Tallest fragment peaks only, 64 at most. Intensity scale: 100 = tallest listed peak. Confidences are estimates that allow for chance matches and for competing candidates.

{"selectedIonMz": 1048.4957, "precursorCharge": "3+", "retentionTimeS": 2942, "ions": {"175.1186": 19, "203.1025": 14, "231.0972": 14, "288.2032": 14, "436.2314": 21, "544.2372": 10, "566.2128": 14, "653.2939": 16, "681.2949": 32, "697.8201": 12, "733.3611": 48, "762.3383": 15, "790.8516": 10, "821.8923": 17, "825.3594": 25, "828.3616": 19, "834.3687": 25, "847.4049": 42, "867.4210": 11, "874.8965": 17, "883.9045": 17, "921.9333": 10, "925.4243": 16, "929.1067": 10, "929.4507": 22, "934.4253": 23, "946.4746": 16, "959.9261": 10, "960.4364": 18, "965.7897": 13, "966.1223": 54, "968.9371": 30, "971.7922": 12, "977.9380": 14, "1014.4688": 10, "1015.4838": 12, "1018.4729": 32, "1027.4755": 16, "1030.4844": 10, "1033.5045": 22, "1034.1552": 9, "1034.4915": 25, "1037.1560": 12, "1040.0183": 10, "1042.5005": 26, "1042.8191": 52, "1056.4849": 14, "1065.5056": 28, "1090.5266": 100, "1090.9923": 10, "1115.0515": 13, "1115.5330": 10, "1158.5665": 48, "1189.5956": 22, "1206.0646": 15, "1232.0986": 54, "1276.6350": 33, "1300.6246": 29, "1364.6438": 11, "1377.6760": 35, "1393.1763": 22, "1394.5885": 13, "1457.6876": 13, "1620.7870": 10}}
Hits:
1. TEQGGAHFSVSSLAEGSVTSVGSVNPAENFR with a sodium ion in place of a proton (+21.982 Da) (unlocalised) (good)
Protein match: X-ray repair cross-complementing protein 5 (XRCC5, P13010); Position in protein: 569-599; Species: Homo sapiens
Fragment annotation:
  1090.5266 y10
  1232.0986 y24++
  1042.8191 precursor-NH3+++
  733.3611 y6
  1158.5665 y23++
  847.4049 y7
  1377.6760 y13
  1276.6350 y12
  1018.4729 b21-H2O++
  681.2949 b7
  968.9371 b20-H2O++
  1300.6246 y25++
  1065.5056 y21++
  1042.5005 precursor-H2O+++
  825.3594 b17-H2O++
  834.3687 b17++
  934.4253 b19++
  1033.5045 y9
  1189.5956 y11
  929.4507 y8-NH3
  1393.1763 y28++
  436.2314 y3
  828.3616 b8
  175.1186 y1
  874.8965 b18-H2O++
  883.9045 b18++
  1027.4755 b21++
  946.4746 y8
  925.4243 b19-H2O++
  1206.0646 b25++
  762.3383 b15++
  977.9380 b20++
  231.0972 b2
  203.1025 a2
  1115.0515 y22++
  1015.4838 y9-H2O
  971.7922 y29+++
  1364.6438 y27++
  1090.9923 b23-NH3++
  1014.4688 b10
  1620.7870 y16
  544.2372 b6
  921.9333 y18++
  929.1067 y28+++
  790.8516 b16++

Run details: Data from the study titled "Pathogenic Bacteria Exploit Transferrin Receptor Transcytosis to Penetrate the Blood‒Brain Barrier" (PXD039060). The sample originates from Homo sapiens. The sample: strain: HBMEC (human brain microvascular endothelial cells). Enzymatic digestion was performed using trypsin. MS instrument: Q Exactive HF | fragmentation: HCD.